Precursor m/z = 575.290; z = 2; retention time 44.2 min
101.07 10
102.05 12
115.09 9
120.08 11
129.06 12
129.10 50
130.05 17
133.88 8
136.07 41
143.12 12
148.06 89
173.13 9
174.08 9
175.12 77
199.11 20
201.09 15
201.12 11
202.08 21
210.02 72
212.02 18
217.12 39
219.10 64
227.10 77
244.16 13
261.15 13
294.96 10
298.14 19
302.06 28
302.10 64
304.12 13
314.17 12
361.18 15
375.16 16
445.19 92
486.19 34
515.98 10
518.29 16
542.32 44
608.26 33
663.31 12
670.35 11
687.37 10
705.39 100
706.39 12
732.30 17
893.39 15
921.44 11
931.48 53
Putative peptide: KQVSVYPEAE (confidence 90%)
Molecular formula: C51H80N12O18 | Calculated mass: 1148.5714 Da | Intensity explained: 43% | Cleavages seen: 4 of 9 | Order not fixed by the main ion series: K1-V5, P7-E8
Matched peaks:
  148.06 y1
  219.10 y2
  445.19 y4
  608.26 y5
  705.39 b6
  130.05 y1-18
  201.09 y2-18
  199.11 int. PE-28
  227.10 int. PE
  298.14 int. PEA
  101.07 imm(Q)
  102.05 imm(E)
  136.07 imm(Y)

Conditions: Recorded for this sample: organism: Liquorilactobacillus hordei; strain: TMW 1.1822; material: whole culture cells; treatment: none (single culture); time: 10 hour; medium: water kefir medium. The digestion used trypsin. Instrument = Q Exactive HF; fragmentation = HCD.